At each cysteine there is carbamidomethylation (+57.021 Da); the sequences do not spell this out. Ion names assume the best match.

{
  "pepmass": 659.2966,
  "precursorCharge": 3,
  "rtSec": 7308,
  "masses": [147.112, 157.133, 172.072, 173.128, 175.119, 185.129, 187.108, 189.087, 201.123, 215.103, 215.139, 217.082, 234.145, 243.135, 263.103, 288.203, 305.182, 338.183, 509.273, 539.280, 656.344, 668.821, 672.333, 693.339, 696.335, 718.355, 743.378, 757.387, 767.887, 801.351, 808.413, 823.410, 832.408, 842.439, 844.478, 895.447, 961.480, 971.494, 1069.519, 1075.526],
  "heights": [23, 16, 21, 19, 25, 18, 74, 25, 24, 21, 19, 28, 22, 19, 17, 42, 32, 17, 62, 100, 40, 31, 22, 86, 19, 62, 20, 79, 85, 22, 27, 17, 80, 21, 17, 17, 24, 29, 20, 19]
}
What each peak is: 147.112 is y1, 172.072 is b2, 234.145 is y2, 305.182 is y3, 509.273 is y5, 656.344 is y6, 757.387 is y7, 961.480 is y9, 1075.526 is y10
Proposed peptides:
* NGSGADGNLDNGFTFGFASK	90%
Backbone bonds with an ion: 9 of 19
Protein: Alginate export domain-containing protein (B9G79_02685, A0A1Z3N565)
Position in protein: 451-470
Species: Bdellovibrio bacteriovorus
Neutral mass: 1974.868 Da
Order not fixed by the main ion series: N1-G2, S3-D10, G12-F13, G16-F17

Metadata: Sample details: organism: Bdellovibrio bacteriovorus; material: cells; extract: whole cell extract; method: Q Exactive, HCD, 120 min gradient. For digestion, trypsin was used. Peptides were fragmented with HCD.